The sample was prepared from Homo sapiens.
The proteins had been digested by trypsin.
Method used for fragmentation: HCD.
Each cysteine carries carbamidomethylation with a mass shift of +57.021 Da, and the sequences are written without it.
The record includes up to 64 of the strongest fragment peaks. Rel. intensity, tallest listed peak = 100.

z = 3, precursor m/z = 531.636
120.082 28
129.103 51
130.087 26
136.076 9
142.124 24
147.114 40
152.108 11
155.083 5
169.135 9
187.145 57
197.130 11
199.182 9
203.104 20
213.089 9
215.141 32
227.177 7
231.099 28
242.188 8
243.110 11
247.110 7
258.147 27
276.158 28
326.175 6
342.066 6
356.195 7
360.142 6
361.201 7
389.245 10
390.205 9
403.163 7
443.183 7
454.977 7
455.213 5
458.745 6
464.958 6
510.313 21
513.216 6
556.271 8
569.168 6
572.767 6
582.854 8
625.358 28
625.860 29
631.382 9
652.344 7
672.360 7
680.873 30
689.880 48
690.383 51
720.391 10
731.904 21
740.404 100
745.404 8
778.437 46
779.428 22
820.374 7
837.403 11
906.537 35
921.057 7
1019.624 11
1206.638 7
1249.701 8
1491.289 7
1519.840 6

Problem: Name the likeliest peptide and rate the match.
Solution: {"LTETELKFELLEK": 0.99}

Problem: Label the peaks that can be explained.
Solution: 740.404 -> y12²⁺; 187.145 -> a2; 690.383 -> y11²⁺+i; 129.103 -> y1-H2O; 689.880 -> y11²⁺; 778.437 -> y6; 147.114 -> y1; 906.537 -> y7; 215.141 -> b2; 680.873 -> y11-H2O²⁺; 625.860 -> y10²⁺+i; 276.158 -> y2; 625.358 -> y10²⁺; 231.099 -> int TE; 120.082 -> imm F; 258.147 -> y2-H2O; 130.087 -> y1-NH3; 510.313 -> y8²⁺; 203.104 -> int TE-CO; 197.130 -> b2-H2O; 1019.624 -> y8; 389.245 -> y3; 213.089 -> int TE-H2O; 390.205 -> int FEL; 199.182 -> int LL-CO; 1249.701 -> y10; 556.271 -> b5-H2O; 242.188 -> int LK; 227.177 -> int LL; 326.175 -> b3-H2O; 360.142 -> int ETE

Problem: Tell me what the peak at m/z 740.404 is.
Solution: At m/z 740.404: y12²⁺, corresponding to the last 12 residues (TETELKFELLEK), charge 2+.